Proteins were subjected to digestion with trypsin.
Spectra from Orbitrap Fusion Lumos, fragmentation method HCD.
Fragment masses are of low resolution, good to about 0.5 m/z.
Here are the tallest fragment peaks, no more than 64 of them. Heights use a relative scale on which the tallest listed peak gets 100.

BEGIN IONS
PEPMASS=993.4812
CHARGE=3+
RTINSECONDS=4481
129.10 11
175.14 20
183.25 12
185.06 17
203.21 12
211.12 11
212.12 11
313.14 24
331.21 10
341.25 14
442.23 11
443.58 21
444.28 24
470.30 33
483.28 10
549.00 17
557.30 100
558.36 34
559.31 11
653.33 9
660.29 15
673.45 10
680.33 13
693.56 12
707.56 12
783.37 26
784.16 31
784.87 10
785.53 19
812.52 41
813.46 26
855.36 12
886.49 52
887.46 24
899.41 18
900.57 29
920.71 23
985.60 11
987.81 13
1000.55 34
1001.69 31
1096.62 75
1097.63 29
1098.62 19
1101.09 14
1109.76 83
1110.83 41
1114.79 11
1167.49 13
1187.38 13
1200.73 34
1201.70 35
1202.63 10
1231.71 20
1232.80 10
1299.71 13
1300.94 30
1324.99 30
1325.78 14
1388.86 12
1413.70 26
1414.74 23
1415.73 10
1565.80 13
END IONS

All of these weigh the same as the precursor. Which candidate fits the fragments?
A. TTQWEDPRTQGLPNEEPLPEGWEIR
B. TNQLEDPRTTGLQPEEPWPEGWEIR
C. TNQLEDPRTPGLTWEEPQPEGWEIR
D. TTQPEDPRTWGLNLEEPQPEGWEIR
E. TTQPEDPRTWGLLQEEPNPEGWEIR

TTQWEDPRTQGLPNEEPLPEGWEIR, choice A. Matched b and y ions per candidate: 20 for A, 4 for B, 4 for C, 10 for D and 14 for E.

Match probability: 0.99
Ions assigned: 175.14 -> y1; 185.06 -> b2-H2O; 203.21 -> b2; 313.14 -> b3-H2O; 331.21 -> b3; 549.00 -> y9^2+; 660.29 -> y5; 707.56 -> b12^2+; 783.37 -> y13^2+; 886.49 -> y7; 887.46 -> y7 isotope; 987.81 -> precursor-H2O^3+; 1096.62 -> y9; 1097.63 -> y9 isotope; 1109.76 -> y19^2+; 1167.49 -> y20^2+; 1231.71 -> y21^2+; 1324.99 -> y22^2+; 1388.86 -> y23^2+; 1413.70 -> b12; 1414.74 -> b12 isotope; 1565.80 -> y13